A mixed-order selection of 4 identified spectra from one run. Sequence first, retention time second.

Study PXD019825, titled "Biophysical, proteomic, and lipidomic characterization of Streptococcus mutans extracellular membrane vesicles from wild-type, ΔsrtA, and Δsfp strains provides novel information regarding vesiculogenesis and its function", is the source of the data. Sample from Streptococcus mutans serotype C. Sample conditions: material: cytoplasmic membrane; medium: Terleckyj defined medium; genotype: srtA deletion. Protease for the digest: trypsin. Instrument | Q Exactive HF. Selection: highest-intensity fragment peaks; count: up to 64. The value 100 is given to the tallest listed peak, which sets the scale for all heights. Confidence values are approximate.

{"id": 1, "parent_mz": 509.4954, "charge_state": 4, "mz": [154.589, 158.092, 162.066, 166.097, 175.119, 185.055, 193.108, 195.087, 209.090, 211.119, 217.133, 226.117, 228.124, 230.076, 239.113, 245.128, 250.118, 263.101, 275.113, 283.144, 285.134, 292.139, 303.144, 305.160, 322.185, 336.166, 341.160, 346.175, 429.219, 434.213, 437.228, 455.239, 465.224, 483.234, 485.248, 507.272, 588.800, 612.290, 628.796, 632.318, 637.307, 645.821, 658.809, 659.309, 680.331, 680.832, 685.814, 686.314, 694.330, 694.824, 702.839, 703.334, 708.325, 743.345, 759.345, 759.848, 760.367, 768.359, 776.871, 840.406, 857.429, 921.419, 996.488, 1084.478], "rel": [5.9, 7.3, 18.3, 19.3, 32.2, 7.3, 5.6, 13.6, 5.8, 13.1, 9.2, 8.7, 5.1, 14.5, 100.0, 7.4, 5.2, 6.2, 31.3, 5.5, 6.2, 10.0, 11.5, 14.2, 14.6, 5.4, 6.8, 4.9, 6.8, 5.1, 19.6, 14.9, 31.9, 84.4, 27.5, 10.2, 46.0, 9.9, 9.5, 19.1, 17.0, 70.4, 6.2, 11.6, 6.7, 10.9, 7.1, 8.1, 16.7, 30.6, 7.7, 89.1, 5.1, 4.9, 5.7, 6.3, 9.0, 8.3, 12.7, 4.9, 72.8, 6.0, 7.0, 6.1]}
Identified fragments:
- 175.119: y1 +R
- 322.185: y2 +F
- 485.248: y3 +Y
- 632.318: y4 +F
- 857.429: y6 +PQ
- 429.219: y6^2
- 507.272: y7^2 +R
- 588.800: y8^2 +Y
- 645.821: y9^2 +N
- 703.334: y10^2 +N[+0.9840]
- 776.871: y11^2 +F
- 239.113: b2 +HT
- 336.166: b3 +P
- 483.234: b4 +F
- 158.092: y1-NH3
- 305.160: y2-NH3
- 743.345: y5-NH3
- 840.406: y6-NH3
- 637.307: y9-NH3^2
- 694.824: y10-NH3^2
- 768.359: y11-NH3^2
- 465.224: b4-H2O
- 612.290: b5-H2O
- 211.119: a2
- 455.239: a4
- 217.133: int. PF-CO
- 226.117: int. PQ
- 230.076: int. N[+0.9840]N
- 245.128: int. PF
- 263.101: int. FN[+0.9840]
- 346.175: int. TPF
- 434.213: int. NYR
Peptide: HTPFFN[+0.9840]NYRPQFYFR, probability 0.95
Recorded at 79.9 min

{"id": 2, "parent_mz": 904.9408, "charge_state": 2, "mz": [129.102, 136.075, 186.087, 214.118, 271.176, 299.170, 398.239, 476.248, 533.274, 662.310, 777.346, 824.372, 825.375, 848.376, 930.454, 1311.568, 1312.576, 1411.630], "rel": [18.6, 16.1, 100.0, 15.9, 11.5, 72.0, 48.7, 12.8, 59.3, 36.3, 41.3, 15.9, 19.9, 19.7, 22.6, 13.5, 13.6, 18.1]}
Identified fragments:
- 476.248: y4
- 533.274: y5 +G
- 662.310: y6 +E
- 777.346: y7 +N[+0.9840]
- 848.376: y8 +A
- 1312.576: y12
- 1411.630: y13 +V
- 186.087: b2 +AN
- 299.170: b3 +L
- 398.239: b4 +V
- 129.102: y1-H2O
- 271.176: a3
Peptide: ANLVVSETFAN[+0.9840]EGPTMK, probability 0.98
Recorded at 71.2 min

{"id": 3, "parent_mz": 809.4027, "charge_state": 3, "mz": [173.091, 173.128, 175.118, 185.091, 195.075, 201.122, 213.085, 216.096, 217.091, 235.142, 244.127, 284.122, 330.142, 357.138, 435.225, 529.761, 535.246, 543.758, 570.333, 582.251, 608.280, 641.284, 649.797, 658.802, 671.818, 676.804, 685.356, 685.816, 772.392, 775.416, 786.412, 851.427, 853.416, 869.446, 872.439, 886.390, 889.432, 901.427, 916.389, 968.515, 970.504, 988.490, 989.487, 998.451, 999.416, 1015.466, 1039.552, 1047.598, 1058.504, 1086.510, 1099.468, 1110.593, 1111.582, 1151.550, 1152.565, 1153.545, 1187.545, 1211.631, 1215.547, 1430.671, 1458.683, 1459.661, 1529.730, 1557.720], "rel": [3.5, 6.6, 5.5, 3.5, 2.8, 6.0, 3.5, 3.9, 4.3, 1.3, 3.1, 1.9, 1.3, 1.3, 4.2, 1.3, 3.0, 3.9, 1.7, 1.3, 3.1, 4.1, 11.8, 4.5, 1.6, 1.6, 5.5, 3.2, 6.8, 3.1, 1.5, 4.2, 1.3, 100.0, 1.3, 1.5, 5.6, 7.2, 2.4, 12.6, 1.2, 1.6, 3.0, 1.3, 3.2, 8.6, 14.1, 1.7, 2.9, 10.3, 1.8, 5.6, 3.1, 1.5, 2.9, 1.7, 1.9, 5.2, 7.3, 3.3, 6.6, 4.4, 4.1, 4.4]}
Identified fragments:
- 175.118: y1 +R
- 685.356: y5
- 772.392: y6 +S
- 869.446: y7 +P
- 435.225: y7^2
- 968.515: y8 +V
- 1039.552: y9 +A
- 1110.593: y10 +A
- 1211.631: y11 +T
- 201.122: b2 +SL
- 570.333: b5 +VNR
- 786.412: b7 +TD
- 901.427: b8 +D
- 1015.466: b9 +N
- 1086.510: b10 +A
- 543.758: b10^2
- 1215.547: b11 +E
- 608.280: b11^2
- 658.802: b12^2 +T
- 1458.683: b14 +AA
- 1557.720: b15 +V
- 851.427: y7-H2O
- 998.451: b9-NH3
- 535.246: b10-NH3^2
- 649.797: b12-H2O^2
- 685.816: b13-NH3^2
- 173.128: a2
- 1430.671: a14
- 173.091: int. TA
- 185.091: int. PS
- 244.127: int. TAA
- 582.251: int. PSYSF
Peptide: SLVNRTDDNAETAAVPSYSFIR, probability 0.99
Recorded at 71.0 min

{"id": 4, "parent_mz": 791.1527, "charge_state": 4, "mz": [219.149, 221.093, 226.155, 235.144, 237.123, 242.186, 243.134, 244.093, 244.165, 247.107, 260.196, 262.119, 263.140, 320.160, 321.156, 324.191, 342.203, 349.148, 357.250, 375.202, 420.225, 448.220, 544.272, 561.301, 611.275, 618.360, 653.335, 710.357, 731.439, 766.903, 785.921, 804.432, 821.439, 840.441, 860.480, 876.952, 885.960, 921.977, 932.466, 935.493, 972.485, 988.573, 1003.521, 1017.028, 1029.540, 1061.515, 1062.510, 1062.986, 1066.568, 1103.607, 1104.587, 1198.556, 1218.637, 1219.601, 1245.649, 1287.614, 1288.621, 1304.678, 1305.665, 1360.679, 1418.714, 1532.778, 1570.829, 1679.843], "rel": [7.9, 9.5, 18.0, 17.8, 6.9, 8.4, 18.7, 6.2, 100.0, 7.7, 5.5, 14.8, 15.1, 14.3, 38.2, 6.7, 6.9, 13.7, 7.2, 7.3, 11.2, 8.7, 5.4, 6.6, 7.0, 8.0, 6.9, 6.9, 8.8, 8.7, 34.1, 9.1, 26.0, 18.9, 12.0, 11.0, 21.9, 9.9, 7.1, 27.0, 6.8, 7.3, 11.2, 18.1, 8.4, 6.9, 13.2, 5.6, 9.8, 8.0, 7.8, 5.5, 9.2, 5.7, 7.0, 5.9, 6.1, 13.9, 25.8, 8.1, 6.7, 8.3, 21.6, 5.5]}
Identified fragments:
- 244.165: y2 +PK
- 357.250: y3 +L
- 618.360: y5 +NF
- 731.439: y6 +I
- 860.480: y7 +E
- 988.573: y8 +K
- 1103.607: y9 +N[+0.9840]
- 1218.637: y10 +D
- 1305.665: y11 +S
- 653.335: y11^2
- 1532.778: y13 +NI
- 766.903: y13^2
- 1679.843: y14 +F
- 840.441: y14^2
- 921.977: y15^2 +Y
- 349.148: b4
- 448.220: b5 +V
- 561.301: b6 +L
- 804.432: b8 +KD
- 932.466: b9 +Q
- 1003.521: b10 +A
- 1104.587: b11 +T
- 972.485: b18^2
- 226.155: y2-H2O
- 1288.621: y11-NH3
- 544.272: b11-NH3^2
- 321.156: a4
- 420.225: a5
- 320.160: int. GYV
- 375.202: int. FNI
Peptide: GAGYVLKDQATNTYFNISDN[+0.9840]KEINFLPK, probability 0.99
Recorded at 91.3 min